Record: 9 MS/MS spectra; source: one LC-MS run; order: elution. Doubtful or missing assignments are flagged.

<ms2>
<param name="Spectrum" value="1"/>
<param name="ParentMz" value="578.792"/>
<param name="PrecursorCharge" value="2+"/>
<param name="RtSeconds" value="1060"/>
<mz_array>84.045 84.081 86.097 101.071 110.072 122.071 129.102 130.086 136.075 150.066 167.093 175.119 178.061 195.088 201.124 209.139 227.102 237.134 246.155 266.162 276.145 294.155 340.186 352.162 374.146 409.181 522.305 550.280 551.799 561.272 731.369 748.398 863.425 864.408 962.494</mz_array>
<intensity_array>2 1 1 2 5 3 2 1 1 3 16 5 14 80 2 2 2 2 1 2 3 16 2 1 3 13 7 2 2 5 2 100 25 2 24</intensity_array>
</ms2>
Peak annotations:
ion	m/z
y1	175.12
y2	246.16
y4	522.31
y6	748.40
y7	863.43
y8	962.49
y9 2+	550.28
b2	195.09
b3	294.16
b4	409.18
y6-NH3	731.37
b3-H2O	276.15
a2	167.09
a3	266.16
HV-CO internal	209.14
PE internal	227.10
HV internal	237.13
PEI internal	340.19
HVD internal	352.16
imm(E-H2O)	84.05
imm(L/I)	86.10
imm(H)	110.07
imm(Y)	136.08
Proposed peptides:
- GHVDPEIYAR: secure, 99%
Mods: none
Bonds covered: 7 of 9
Order not shown by the fragments: P5-E6, I7-Y8

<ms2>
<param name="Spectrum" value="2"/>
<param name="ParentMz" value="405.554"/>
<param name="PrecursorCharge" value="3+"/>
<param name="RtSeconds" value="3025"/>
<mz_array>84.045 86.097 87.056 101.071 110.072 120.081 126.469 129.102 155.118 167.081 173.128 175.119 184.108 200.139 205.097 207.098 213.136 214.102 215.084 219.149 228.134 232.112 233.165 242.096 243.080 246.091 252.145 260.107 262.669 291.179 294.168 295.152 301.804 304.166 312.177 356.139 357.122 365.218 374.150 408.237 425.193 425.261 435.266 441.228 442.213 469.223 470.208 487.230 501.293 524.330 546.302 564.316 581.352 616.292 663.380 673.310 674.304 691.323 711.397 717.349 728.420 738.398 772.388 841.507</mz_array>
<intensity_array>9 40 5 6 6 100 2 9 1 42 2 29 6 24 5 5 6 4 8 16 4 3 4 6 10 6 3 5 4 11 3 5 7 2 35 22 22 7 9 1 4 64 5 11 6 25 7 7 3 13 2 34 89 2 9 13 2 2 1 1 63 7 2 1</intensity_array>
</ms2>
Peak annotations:
ion	m/z
y1	175.12
y2	312.18
y3	425.26
y3 2+	213.14
y4	524.33
y4 2+	262.67
y5	581.35
y5 2+	291.18
y6	728.42
y7	841.51
b2	260.11
b3	374.15
b4	487.23
b6	691.32
y2-H2O	294.17
y2-NH3	295.15
y3-NH3	408.24
y6-NH3	711.40
b2-H2O	242.10
b2-NH3	243.08
b3-H2O	356.14
b3-NH3	357.12
b4-H2O	469.22
b4-NH3	470.21
b5-H2O	616.29
b6-H2O	673.31
b7-H2O	772.39
a1	101.07
a2	232.11
NI-CO internal	200.14
FG internal	205.10
NI internal	228.13
MN internal	246.09
FGV internal	304.17
imm(Q-NH3)	84.05
imm(L/I)	86.10
imm(N)	87.06
imm(H)	110.07
imm(F)	120.08
Proposed peptides:
- QMNIFGVIHR: secure, 99%
Mods: none
Bonds covered: 8 of 9
Specificity: one end was not made by the enzyme
Order not shown by the fragments: Q1-M2

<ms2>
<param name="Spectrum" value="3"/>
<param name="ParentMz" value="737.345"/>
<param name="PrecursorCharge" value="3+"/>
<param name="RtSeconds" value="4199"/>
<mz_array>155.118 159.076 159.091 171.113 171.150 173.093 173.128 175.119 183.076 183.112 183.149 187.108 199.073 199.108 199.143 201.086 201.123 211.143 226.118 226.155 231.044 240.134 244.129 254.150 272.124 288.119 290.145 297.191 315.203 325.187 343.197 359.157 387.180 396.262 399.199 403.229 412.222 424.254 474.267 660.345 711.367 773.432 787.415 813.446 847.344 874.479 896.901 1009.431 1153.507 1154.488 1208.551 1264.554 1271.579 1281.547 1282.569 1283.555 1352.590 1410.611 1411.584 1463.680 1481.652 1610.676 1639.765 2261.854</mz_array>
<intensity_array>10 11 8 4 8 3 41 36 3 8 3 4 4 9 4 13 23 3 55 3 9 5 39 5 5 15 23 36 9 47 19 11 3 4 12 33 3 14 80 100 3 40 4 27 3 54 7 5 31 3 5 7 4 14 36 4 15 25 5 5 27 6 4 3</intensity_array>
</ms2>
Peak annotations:
ion	m/z
y1	175.12
y2	290.15
y3	403.23
y4	474.27
y5	660.35
y6	773.43
y7	874.48
y9	1410.61
y10	1481.65
b3	244.13
b4	343.20
y8-H2O	1264.55
b3-H2O	226.12
b4-H2O	325.19
b5-H2O	424.25
b8-H2O	711.37
a4	315.20
SA internal	159.08
VV-CO internal	171.15
AT internal	173.09
TV-CO internal	173.13
AE-H2O internal	183.08
TV-H2O internal	183.11
VS internal	187.11
VV internal	199.14
AE internal	201.09
TV internal	201.12
AEA internal	272.12
SAE internal	288.12
SAEA internal	359.16
imm(W)	159.09
Proposed peptides:
- AATVVSAEAQC(gsh)TLWALDR: probable, 90%
Mods: glutathionylation on C11
Bonds covered: 11 of 17
Order not shown by the fragments: A1-T3, V5-E8, Q10-C11

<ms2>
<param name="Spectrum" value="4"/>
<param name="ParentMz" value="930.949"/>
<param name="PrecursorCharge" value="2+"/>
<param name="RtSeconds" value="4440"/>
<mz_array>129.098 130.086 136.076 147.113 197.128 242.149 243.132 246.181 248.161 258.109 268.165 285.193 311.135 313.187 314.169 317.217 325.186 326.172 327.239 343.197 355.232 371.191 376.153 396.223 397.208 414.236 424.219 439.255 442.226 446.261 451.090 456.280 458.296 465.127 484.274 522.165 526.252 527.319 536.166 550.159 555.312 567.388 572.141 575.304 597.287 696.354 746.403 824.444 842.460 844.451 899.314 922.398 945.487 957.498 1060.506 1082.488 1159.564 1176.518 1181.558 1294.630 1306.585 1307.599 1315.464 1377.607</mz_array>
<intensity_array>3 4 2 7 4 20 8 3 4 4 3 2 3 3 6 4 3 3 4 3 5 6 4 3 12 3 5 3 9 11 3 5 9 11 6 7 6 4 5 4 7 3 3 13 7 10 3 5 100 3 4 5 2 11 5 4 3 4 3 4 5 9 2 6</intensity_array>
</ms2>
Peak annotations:
ion	m/z
y1	147.11
y2	246.18
y3	317.22
y4	446.26
y5	575.30
y8	842.46
y9	957.50
y12	1306.59
y13	1377.61
b3	242.15
b4	355.23
b5	484.27
b6	555.31
y1-NH3	130.09
y8-H2O	824.44
a4	327.24
a5	456.28
a6	527.32
LE internal	243.13
PGL internal	268.17
LEA internal	314.17
PGLE internal	397.21
PTC(triox)D internal	465.13
PGLEE internal	526.25
PGLEEA internal	597.29
Proposed peptides:
- AGLLEAPTC(triox)DPGLEEAVK: favoured, 65%
- other: outside chance, 35%

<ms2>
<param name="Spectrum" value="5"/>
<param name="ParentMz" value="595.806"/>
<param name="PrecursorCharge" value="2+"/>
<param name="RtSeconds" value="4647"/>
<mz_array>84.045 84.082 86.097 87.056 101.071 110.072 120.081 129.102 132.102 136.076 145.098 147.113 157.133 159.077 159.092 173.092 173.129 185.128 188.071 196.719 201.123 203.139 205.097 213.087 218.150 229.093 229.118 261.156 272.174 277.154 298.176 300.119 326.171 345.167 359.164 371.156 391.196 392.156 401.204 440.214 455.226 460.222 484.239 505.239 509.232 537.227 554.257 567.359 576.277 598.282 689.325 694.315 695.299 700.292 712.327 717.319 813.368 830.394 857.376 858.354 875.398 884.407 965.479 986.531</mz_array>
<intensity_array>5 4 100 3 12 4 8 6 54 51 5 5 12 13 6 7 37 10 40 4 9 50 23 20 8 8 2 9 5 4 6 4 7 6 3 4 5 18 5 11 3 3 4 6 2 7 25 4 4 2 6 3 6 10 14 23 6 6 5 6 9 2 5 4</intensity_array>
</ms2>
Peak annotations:
ion	m/z
y1	132.10
y2	203.14
b2	159.08
b4	371.16
b5	484.24
b6	598.28
b7	712.33
b8	875.40
y2-H2O	185.13
b7-H2O	694.32
b7-NH3	695.30
b8-H2O	857.38
b8-NH3	858.35
DI-CO internal	201.12
PD internal	213.09
NN internal	229.09
DI internal	229.12
YL internal	277.15
SPD internal	300.12
PDI internal	326.17
NYL internal	391.20
NNY internal	392.16
PDIN internal	440.21
INNY internal	505.24
PDINN internal	554.26
PDINNY internal	717.32
imm(L/I)	86.10
imm(N)	87.06
imm(Y)	136.08
Proposed peptides:
- ASPDINNYLAL: secure, 99%
Mods: none
Bonds covered: 8 of 10
Specificity: one end was not made by the enzyme
Order not shown by the fragments: A1-S2, P3-D4

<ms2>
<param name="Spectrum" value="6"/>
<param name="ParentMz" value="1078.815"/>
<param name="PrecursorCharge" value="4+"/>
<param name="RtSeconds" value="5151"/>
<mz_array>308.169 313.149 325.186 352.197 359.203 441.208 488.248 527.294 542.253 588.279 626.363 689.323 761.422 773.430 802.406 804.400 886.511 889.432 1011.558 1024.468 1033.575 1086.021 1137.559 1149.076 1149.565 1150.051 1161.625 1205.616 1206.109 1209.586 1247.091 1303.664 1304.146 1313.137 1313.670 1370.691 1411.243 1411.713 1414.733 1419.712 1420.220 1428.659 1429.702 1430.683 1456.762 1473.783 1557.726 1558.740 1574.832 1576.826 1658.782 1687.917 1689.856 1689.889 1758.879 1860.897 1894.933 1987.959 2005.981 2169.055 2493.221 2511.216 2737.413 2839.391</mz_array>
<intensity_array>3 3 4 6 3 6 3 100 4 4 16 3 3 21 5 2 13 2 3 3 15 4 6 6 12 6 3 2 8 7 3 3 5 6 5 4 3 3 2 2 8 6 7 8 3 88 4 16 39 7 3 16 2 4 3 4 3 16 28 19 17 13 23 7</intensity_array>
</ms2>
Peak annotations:
ion	m/z
y3	359.20
y5	527.29
y6	626.36
y7	773.43
y8	886.51
y9	1033.58
y10	1161.63
y13	1473.78
y14	1574.83
y15	1687.92
b3	352.20
b7	761.42
b9	1011.56
b13	1414.73
b16	1689.86
b19	2005.98
b20	2169.06
b21 2+	1149.08
b22 2+	1205.62
b23	2511.22
b25	2737.41
b26 2+	1419.71
y13-NH3	1456.76
b17-H2O	1758.88
b18-NH3	1860.90
b19-H2O	1987.96
b23-H2O	2493.22
b24-H2O 2+	1303.66
b24-NH3 2+	1304.15
b26-NH3 2+	1411.24
TPN internal	313.15
PNTQ internal	441.21
PNTQF internal	588.28
b22 2+ isotope	1206.11
b26 2+ isotope	1420.22
Proposed peptides:
- HTIPALQHLSSQTTSSSTQYQITLITPNTQFLFVPASPR with an M+1 precursor: favoured, 75%
- HTIPALQHLSSQTTSSSTQYQ(deam)ITLITPNTQFLFVPASPR: outside chance, 15%
The 1 Da shift has two readings: isotope or deamidation.

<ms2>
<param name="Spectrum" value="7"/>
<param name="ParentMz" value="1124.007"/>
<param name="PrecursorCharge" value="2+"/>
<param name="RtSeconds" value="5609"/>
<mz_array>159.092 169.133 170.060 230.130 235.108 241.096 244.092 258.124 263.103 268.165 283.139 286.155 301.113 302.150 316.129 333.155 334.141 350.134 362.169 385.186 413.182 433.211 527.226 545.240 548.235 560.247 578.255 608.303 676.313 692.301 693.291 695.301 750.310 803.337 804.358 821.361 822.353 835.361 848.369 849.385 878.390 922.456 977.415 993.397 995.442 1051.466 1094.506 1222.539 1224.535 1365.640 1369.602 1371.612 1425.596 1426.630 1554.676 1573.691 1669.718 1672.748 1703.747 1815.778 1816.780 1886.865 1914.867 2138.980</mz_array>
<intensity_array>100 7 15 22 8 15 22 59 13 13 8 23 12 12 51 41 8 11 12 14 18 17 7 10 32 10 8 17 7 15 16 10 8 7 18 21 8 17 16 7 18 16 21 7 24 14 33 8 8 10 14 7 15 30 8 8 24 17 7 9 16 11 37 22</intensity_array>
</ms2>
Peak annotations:
ion	m/z
y3	333.16
b2	244.09
b3	301.11
b5	545.24
b6	692.30
b7	821.36
b9	993.40
b16	1815.78
b17	1914.87
y6-H2O	676.31
b5-H2O	527.23
b7-H2O	803.34
a17	1886.87
QGP internal	283.14
GPF internal	302.15
FEG-H2O internal	316.13
FEG internal	334.14
YAD internal	350.13
PTY internal	362.17
PTYAD internal	548.24
PFFEGD internal	693.29
PTYADF internal	695.30
imm(W)	159.09
b16 isotope	1816.78
Proposed peptides:
- DQGPFFEGDKPTYADFVWAG: probable, 90%
Mods: none
Bonds covered: 8 of 19
Specificity: one end was not made by the enzyme
Order not shown by the fragments: D1-Q2, P4-F5, G8-D9, K10-F16, W18-G20

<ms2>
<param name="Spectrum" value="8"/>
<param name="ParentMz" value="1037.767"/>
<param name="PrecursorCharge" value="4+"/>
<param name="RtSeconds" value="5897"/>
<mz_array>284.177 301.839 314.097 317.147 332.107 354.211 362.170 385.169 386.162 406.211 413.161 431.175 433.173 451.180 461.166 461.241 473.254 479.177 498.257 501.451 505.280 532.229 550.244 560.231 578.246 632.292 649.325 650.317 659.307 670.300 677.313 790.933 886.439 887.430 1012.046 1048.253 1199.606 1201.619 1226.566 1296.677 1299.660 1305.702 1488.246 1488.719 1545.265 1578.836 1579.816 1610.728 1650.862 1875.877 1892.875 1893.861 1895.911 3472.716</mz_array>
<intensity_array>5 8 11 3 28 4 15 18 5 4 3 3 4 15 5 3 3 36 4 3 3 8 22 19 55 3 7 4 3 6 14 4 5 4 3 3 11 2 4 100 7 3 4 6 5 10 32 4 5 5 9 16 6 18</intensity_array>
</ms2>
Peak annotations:
ion	m/z
y3	406.21
y4	505.28
y11	1296.68
y14	1578.84
y29 2+	1579.82
b3	332.11
b4	479.18
b5	578.25
b6	677.31
b3-H2O	314.10
b4-H2O	461.17
b5-H2O	560.23
b6-H2O	659.31
a4	451.18
APGK internal	354.21
DFV internal	362.17
PSEA internal	385.17
DFVV internal	461.24
PSEAL internal	498.26
Proposed peptides:
- N(deam)TDFVVPSEALGDAEFQHVIDNVAPGKPPPNVWTVMQK: probable, 85%
- other: outside chance, 15%
Mods: deamidation on N1
Bonds covered: 9 of 37
Order not shown by the fragments: N1-D3, P7-E9, A10-A24, P25-K27, P28-T34, M36-K38

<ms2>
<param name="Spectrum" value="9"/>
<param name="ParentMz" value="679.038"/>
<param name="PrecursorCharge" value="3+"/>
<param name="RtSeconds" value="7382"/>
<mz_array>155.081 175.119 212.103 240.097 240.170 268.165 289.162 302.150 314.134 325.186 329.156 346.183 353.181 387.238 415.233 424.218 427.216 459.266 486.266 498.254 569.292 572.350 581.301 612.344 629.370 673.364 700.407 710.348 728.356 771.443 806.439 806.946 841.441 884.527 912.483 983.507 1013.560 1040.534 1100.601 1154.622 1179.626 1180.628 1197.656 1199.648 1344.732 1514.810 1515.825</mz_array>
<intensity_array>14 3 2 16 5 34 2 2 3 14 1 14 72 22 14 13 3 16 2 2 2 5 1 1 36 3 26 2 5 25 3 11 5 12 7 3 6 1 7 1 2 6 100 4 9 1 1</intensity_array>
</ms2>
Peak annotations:
ion	m/z
y1	175.12
y2	289.16
y3	346.18
y4	459.27
y5	572.35
y6	629.37
y7	700.41
y8	771.44
y9	884.53
y11	1100.60
y12	1197.66
y13	1344.73
y16 2+	806.44
b3	240.10
b4	353.18
b5	424.22
y3-NH3	329.16
y6-NH3	612.34
y12-NH3	1180.63
a3	212.10
a4	325.19
parent-NH3 3+	673.36
PG internal	155.08
PGL internal	268.17
PSE internal	314.13
PGLF internal	415.23
PSEL internal	427.22
PSELA internal	498.25
PSELAA internal	569.29
Proposed peptides:
- AN(-nh3)ALAPGLFPSELAAGLIGNR: favoured, 70%
- other: outside chance, 30%

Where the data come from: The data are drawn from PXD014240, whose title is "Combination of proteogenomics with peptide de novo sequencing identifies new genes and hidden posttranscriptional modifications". The sample was obtained from Sordaria macrospora. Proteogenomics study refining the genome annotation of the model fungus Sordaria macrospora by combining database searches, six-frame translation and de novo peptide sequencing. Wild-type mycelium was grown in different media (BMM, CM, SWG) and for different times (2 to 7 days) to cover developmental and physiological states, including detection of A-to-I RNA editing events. Experimental condition: strain: R19027 (wild type); genotype: wild type; genome: PRJNA391581; material: mycelium; time: 7 days; medium: BMM liquid medium; method: trypsin digestion, pH 8. Digestion was done with trypsin.